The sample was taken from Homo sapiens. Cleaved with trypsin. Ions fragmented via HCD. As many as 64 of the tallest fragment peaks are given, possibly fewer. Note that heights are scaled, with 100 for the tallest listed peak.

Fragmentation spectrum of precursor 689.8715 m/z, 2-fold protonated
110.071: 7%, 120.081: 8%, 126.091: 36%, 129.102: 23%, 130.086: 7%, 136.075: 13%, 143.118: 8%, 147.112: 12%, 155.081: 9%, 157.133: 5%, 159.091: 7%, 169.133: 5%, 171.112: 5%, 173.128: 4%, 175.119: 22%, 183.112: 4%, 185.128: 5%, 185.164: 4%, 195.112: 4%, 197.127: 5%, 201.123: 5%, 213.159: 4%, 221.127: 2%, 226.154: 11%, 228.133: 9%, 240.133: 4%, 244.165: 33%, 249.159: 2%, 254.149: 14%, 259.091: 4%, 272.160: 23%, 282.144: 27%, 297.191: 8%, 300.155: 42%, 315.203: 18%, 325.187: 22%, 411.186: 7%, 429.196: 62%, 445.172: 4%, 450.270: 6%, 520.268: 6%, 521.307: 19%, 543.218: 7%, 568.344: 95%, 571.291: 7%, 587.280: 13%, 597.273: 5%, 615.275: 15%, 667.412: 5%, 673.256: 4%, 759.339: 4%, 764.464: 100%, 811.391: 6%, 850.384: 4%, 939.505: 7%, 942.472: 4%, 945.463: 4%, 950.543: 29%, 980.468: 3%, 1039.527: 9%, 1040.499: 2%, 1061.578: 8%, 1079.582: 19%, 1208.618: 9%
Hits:
- [Acetyl]-KEEWPVPGVAPK, probability 90%
- K[Acetyl]EEWPVPGVAPK, probability 10%
Mods: acetylation on the N-terminus
Theoretical neutral mass: 1377.7293 Da
Precursor mass error: -0.6 ppm
Intensity explained: 78%
Protein match: Phostensin (PPP1R18, Q6NYC8)
Neutral mass: 1377.728 Da
Order taken from the database: P7-V9
Labelled peaks under the best match:
110.071: 7% <none>, 120.081: 8% <none>, 126.091: 36% <none>, 129.102: 23% <y1-18>, 130.086: 7% <y1-17>, 136.075: 13% <none>, 143.118: 8% <a1>, 147.112: 12% <y1>, 155.081: 9% <internal-PG>, 157.133: 5% <none>, 159.091: 7% <immonium W>, 169.133: 5% <internal-PV-28>, 171.112: 5% <b1>, 173.128: 4% <none>, 175.119: 22% <none>, 183.112: 4% <none>, 185.128: 5% <none>, 185.164: 4% <none>, 195.112: 4% <none>, 197.127: 5% <internal-PV>, 201.123: 5% <none>, 213.159: 4% <none>, 221.127: 2% <none>, 226.154: 11% <y2-18>, 228.133: 9% <internal-GVA>, 240.133: 4% <none>, 244.165: 33% <y2>, 249.159: 2% <none>, 254.149: 14% <internal-VPG>, 259.091: 4% <internal-EE>, 272.160: 23% <a2>, 282.144: 27% <b2-18>, 297.191: 8% <y3-18>, 300.155: 42% <b2>, 315.203: 18% <y3>, 325.187: 22% <internal-PGVA>, 411.186: 7% <b3-18>, 429.196: 62% <b3>, 445.172: 4% <internal-EEW>, 450.270: 6% <internal-PVPGV>, 520.268: 6% <none>, 521.307: 19% <internal-PVPGVA>, 543.218: 7% <none>, 568.344: 95% <y6>, 571.291: 7% <none>, 587.280: 13% <a4>, 597.273: 5% <none>, 615.275: 15% <b4>, 667.412: 5% <y7>, 673.256: 4% <none>, 759.339: 4% <none>, 764.464: 100% <y8>, 811.391: 6% <b6>, 850.384: 4% <none>, 939.505: 7% <none>, 942.472: 4% <none>, 945.463: 4% <none>, 950.543: 29% <y9>, 980.468: 3% <none>, 1039.527: 9% <none>, 1040.499: 2% <none>, 1061.578: 8% <y10-18>, 1079.582: 19% <y10>, 1208.618: 9% <y11>